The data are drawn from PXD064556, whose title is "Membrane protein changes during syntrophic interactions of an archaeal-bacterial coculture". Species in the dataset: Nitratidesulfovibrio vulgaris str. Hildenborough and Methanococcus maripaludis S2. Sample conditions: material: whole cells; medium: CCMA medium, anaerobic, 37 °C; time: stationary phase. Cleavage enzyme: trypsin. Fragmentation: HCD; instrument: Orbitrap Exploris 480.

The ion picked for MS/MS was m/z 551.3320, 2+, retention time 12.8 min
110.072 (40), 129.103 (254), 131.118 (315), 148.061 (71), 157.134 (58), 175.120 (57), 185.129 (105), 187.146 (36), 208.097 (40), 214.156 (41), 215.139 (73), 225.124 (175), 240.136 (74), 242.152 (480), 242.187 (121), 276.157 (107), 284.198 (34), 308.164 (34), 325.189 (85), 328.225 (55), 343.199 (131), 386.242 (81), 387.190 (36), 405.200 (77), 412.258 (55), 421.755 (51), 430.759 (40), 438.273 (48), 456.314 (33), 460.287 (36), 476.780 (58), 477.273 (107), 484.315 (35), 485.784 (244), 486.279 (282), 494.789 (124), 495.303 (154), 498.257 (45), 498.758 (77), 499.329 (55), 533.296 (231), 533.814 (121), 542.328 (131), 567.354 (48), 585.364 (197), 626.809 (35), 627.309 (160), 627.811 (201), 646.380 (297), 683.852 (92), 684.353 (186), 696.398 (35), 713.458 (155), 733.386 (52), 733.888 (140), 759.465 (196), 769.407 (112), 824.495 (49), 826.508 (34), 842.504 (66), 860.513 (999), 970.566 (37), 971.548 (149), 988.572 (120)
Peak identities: 860.513 (y7), 242.152 (b2), 646.380 (y5), 486.279 (y8-NH3 2+), 485.784 (y8-H2O 2+), 533.296 (y4), 759.465 (y6), 225.124 (b2-NH3), 971.548 (y8-NH3), 542.328 (parent-H2O 2+), 343.199 (b3), 494.789 (y8 2+), 242.187 (int(LK)), 988.572 (y8), 276.157 (y2), 325.189 (b3-H2O), 386.242 (int(KEK)), 405.200 (y3), 215.139 (int(TI)), 148.061 (y1), 842.504 (y7-H2O), 499.329 (int(LKEK)), 328.225 (int(TIL)), 421.755 (y7-H2O 2+), 438.273 (b4-H2O), 214.156 (a2), 430.759 (y7 2+), 970.566 (y8-H2O), 387.190 (y3-H2O), 187.146 (int(TI-CO)), 484.315 (int(ILKE)), 826.508 (b7)
Best hit: IQTILKEKE
Match confidence: almost certain, 99%
Mods: none | Chemical formula: C49H88N12O16 | Calculated mass: 1100.6441 Da | Mass error: +4.8 ppm | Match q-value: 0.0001 | Source protein: Large ribosomal subunit protein uL29 (rpmC, Q72CH2) | Residues: 53-61 | Species: Nitratidesulfovibrio vulgaris | Observed mass: 1100.649 Da